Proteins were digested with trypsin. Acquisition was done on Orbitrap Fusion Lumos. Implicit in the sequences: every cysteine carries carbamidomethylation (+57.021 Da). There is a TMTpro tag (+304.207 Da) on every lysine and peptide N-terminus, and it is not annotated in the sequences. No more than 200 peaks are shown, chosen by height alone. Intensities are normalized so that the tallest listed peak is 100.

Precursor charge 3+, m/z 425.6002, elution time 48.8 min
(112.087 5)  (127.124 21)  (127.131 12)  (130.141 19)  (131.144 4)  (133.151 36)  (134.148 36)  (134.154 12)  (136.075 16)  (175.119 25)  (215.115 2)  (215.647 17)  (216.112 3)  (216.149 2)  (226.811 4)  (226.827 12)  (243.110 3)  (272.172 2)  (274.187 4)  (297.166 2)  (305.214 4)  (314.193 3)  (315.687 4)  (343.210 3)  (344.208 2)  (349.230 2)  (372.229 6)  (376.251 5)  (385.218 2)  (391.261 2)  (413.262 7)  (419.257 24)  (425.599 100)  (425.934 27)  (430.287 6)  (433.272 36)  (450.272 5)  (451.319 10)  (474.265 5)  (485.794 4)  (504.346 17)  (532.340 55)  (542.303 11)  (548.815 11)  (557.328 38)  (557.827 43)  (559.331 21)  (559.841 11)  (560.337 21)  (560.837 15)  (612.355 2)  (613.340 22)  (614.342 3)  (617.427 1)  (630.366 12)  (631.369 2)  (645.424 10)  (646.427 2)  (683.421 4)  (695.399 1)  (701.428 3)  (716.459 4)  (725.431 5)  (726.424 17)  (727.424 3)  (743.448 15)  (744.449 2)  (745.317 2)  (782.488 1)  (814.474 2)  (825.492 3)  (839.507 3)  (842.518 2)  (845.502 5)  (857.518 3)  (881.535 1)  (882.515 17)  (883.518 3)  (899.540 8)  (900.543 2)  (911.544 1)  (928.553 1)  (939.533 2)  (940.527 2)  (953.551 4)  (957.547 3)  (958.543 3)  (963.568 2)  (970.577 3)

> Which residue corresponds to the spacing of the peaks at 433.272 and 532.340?
Measured gap 99.068 versus residue mass 99.068: a match to valine (V).

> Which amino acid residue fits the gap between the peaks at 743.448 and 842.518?
Subtraction gives 99.070, which matches the residue mass of valine (V) (99.068).

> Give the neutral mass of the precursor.
1273.779 Da; that is (m/z − 1.00728) times 3.

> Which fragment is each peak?
175.119 y1+, 430.287 y3+, 215.647 y3++, 559.331 y4+, 630.366 y5+, 315.687 y5++, 743.448 y6+, 372.229 y6++, 842.518 y7+, 899.540 y8+, 450.272 y8++, 376.251 b1+, 433.272 b2+, 532.340 b3+, 645.424 b4+, 716.459 b5+, 845.502 b6+, 314.193 y2-NH3+, 413.262 y3-NH3+, 542.303 y4-NH3+, 612.355 y5-H2O+, 613.340 y5-NH3+, 726.424 y6-NH3+, 825.492 y7-NH3+, 881.535 y8-H2O+, 882.515 y8-NH3+, 504.346 a3+, 617.427 a4+, 425.599 precursor+++, 385.218 internal EVR, 112.087 Imm-R-NH3, 305.214 tag ion, 127.124 tag reporter, 127.131 tag reporter, 130.141 tag reporter, 131.144 tag reporter, 133.151 tag reporter, 134.148 tag reporter, 134.154 tag reporter, 216.149 y3++ M+1, 425.934 precursor+++ M+1, 614.342 y5-NH3+ M+1, 631.369 y5+ M+1, 646.427 b4+ M+1, 727.424 y6-NH3+ M+1, 744.449 y6+ M+1, 883.518 y8-NH3+ M+1, 900.543 y8+ M+1

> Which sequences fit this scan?
AGVLAEVRR
Assignment confidence: 99%

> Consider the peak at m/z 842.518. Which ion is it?
Identity of m/z 842.518: y7+ - the last 7 residues (VLAEVRR), charge 1+.